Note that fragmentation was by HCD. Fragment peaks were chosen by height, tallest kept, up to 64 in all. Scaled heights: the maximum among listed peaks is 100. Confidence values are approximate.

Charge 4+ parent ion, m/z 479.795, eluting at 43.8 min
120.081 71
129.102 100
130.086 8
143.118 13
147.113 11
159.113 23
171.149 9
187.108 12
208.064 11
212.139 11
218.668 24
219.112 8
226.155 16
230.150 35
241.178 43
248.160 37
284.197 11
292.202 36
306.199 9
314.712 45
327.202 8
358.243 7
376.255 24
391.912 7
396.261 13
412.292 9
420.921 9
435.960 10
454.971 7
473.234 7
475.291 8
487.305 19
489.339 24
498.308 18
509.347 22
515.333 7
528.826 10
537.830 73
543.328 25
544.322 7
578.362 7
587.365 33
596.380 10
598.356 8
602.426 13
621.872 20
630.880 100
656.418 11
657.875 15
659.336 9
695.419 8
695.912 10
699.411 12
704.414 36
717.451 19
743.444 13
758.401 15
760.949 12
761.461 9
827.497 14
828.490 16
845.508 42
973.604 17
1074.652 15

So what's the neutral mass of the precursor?
Applying (m/z − 1.00728) × 4 yields 1915.151 Da.

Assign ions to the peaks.
147.113 (y1 +K), 248.160 (y2 +T), 376.255 (y3 +K), 489.339 (y4 +L), 602.426 (y5 +L), 717.451 (y6 +D), 845.508 (y7 +Q), 973.604 (y8 +K), 487.305 (y8^2+), 1074.652 (y9 +T), 537.830 (y9^2+), 587.365 (y10^2+ +V), 391.912 (y10^3+), 630.880 (y11^2+ +S), 420.921 (y11^3+), 704.414 (y12^2+ +F), 760.949 (y13^2+ +L), 226.155 (b2 +PK), 396.261 (b4 +GL), 509.347 (b5 +L), 656.418 (b6 +F), 743.444 (b7 +S), 657.875 (b12^2+), 129.102 (y1-18), 130.086 (y1-17), 230.150 (y2-18), 358.243 (y3-18), 827.497 (y7-18), 828.490 (y7-17), 528.826 (y9-18^2+), 578.362 (y10-18^2+), 621.872 (y11-18^2+), 475.291 (precursor-18^4+), 159.113 (int. SV-28), 187.108 (int. SV), 284.197 (int. GLL), 412.292 (int. KGLL), 473.234 (int. TKQD), 120.081 (immonium F)

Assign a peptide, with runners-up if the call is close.
PKGLLFSVTKQDLLKTK
Conf.: 99%

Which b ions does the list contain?
b2, b4, b5, b6, b7 and b12.

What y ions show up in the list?
y1, y2, y3, y4, y5, y6, y7, y8, y9, y10, y11, y12 and y13.